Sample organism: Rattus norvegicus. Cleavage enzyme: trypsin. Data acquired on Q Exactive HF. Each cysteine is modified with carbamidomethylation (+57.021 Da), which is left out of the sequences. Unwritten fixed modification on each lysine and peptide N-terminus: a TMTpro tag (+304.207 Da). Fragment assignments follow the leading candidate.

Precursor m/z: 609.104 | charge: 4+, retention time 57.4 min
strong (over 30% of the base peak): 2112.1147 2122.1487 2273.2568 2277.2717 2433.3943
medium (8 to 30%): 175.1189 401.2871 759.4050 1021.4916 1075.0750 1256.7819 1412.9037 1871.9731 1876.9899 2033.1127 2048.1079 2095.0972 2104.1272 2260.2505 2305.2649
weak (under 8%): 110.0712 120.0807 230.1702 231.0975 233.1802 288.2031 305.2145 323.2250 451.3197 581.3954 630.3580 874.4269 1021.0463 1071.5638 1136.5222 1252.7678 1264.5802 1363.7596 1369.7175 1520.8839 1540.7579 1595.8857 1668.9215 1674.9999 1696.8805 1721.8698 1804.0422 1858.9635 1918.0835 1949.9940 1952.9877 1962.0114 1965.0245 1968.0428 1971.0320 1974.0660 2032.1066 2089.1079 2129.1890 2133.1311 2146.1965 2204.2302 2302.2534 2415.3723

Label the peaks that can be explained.
2433.3943 (prec), 2033.1127 (b9), 1021.4916 (y8), 401.2871 (y3), 175.1189 (y1), 1412.9037 (b4), 759.4050 (y6), 1674.9999 (b6), 630.3580 (y5), 1136.5222 (y9), 1696.8805 (y11), 874.4269 (y7), 305.2145 (intact tag), 1264.5802 (y10), 1804.0422 (b7), 1918.0835 (b8), 120.0807 (imm F), 2146.1965 (b10), 288.2031 (y2)

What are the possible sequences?
KKQDFDENDILR
Confidence: very high, 99%

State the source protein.
Eukaryotic translation initiation factor 5B (Eif5b, B2GUV7), residues 49 to 60; it is shared, with other genes numbering 2.